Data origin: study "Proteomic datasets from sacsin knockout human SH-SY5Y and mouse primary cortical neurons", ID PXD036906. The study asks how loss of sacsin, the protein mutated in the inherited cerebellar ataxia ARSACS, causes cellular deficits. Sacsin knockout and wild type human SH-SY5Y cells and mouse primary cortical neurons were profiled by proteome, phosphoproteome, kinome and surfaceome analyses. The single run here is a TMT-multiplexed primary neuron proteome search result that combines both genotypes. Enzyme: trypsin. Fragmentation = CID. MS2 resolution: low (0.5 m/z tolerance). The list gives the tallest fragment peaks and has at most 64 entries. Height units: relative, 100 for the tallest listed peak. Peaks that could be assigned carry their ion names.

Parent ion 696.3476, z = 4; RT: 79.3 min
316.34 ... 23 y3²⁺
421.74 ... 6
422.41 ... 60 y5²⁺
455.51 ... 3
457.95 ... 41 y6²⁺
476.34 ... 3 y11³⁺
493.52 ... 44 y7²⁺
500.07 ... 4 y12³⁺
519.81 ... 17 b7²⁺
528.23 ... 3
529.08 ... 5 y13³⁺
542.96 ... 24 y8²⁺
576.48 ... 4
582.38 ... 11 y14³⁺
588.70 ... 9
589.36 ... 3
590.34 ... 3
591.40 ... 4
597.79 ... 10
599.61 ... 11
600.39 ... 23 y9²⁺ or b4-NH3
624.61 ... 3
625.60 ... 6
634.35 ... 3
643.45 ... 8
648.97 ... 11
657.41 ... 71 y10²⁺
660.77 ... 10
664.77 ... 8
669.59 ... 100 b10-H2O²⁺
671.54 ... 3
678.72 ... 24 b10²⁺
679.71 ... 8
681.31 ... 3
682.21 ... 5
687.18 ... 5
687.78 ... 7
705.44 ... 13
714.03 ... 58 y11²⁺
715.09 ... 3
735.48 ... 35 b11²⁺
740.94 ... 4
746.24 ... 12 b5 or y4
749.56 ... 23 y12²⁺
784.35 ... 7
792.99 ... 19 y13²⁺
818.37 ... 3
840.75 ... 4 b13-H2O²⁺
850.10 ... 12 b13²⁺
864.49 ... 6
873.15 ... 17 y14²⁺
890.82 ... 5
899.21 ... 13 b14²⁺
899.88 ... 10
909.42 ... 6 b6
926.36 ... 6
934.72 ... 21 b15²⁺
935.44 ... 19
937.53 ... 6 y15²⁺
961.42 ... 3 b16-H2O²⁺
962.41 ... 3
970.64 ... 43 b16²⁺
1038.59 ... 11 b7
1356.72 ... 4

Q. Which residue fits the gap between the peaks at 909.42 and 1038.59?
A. Gap: 129.17 | Match: glutamate (E) | Residue mass: 129.04

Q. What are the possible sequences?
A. [TMT6plex]-DQSGEYEC[Carbamidomethyl]SALNDVAAPDVRK[TMT6plex]
P(correct): 99%

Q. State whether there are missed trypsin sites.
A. 1 skipped, after R20.